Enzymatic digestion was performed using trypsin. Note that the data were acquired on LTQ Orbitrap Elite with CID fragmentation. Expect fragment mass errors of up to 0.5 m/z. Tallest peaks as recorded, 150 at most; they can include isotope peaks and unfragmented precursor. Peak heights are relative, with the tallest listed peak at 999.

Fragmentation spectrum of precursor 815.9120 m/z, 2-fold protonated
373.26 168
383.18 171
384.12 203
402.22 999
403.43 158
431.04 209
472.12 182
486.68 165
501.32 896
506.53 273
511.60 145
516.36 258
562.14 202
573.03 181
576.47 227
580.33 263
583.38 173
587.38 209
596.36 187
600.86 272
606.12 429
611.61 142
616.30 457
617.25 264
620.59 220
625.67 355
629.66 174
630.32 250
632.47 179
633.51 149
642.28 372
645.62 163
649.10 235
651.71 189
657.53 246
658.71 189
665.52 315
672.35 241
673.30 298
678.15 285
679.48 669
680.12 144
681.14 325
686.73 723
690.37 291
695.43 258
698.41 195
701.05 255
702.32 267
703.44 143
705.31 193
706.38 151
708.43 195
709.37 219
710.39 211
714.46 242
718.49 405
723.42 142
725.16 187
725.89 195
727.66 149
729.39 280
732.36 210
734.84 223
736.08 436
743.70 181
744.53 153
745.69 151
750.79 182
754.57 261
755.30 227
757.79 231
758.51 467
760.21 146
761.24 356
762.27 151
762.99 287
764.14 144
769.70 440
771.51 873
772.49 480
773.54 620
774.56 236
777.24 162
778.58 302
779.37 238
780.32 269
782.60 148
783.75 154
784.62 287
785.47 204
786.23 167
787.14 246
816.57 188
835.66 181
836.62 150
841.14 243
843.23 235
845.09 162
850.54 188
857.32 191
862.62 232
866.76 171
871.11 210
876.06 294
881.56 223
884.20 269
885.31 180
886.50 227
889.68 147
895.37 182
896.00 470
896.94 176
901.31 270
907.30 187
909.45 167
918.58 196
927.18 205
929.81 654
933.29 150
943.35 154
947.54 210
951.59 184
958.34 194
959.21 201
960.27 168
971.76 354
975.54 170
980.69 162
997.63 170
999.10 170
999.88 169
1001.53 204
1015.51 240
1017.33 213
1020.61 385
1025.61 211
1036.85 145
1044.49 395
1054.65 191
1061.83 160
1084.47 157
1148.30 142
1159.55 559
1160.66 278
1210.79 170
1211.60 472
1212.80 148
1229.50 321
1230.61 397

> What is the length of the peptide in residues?
16 residues in total.

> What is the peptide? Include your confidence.
VADSVDDLSLDVPSAK 99%

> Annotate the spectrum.
402.22 y4, 501.32 y5, 1159.55 y11, 1211.60 b12-H2O, 616.30 y6, 1044.49 y10, 1229.50 b12, 729.39 y7, 1160.66 y11 iso1, 702.32 b7, 1015.51 b10, 703.44 b7 iso1

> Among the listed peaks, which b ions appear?
b7, b10 and b12.

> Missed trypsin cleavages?
No, none.

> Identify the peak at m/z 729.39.
m/z 729.39 is identified as y7, representing the last 7 residues (LDVPSAK), charge 1+.

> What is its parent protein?
MI domain-containing protein (LOC123189560, A0A3B6AZK5, Triticum aestivum), residues 328 to 343.